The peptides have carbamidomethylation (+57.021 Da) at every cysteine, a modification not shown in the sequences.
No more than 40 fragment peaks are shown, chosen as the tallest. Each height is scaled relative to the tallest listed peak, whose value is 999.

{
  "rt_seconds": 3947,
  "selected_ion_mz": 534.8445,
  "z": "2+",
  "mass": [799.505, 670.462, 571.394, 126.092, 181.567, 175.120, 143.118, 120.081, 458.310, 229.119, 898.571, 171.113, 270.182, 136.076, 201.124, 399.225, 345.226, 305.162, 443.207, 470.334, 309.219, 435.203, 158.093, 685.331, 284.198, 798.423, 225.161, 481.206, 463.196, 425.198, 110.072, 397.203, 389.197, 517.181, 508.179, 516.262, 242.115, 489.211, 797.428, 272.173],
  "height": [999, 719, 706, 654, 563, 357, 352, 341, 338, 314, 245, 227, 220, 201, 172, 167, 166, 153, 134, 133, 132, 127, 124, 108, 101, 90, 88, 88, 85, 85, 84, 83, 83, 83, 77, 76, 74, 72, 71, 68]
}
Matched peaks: y1 +R 175.120, y2 +K[Acetyl] 345.226, y3 +I 458.310, y4 +L 571.394, y5 +V 670.462, y6 +E 799.505, y7 +V 898.571, b2 +GL 171.113, b3 +V 270.182, b4 +E 399.225, y1-17 158.093, a2 143.118, internal-VE-28 201.124, internal-VE 229.119, internal-IK[Acetyl] 284.198, imm K(ac)-17 126.092
Potential peptides:
1) GLVEVLIK[Acetyl]R (secure)
Share of listed intensity explained: 65%; Backbone bonds with an ion: 7 of 8; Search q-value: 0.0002; Organism: Saccharomyces cerevisiae; Neutral mass: 1067.674 Da

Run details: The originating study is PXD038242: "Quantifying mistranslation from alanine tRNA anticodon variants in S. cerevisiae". Organism(s): Saccharomyces cerevisiae. Recorded for this sample: material: cells; medium: medium lacking leucine and uracil. Digestion was done with trypsin. Setup: Orbitrap Eclipse, HCD.